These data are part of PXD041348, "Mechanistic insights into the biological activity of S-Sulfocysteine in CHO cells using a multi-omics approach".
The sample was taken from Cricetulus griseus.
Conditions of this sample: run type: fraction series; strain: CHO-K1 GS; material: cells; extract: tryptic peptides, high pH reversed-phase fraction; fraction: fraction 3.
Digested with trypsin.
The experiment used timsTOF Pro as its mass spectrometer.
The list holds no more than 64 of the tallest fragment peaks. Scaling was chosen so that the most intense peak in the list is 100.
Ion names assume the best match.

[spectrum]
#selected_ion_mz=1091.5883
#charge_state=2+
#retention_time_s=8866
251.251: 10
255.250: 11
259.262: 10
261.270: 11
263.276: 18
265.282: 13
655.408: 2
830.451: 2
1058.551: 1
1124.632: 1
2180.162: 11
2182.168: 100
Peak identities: 655.408 is y(3) +GFK[+304.2071]; 1124.632 is y(8); 1058.551 is b(7); 2182.168 is prec
Rank 1: [+304.2071]-DGFSFSIPVSADGFK[+304.2071]
Estimated confidence: 0.60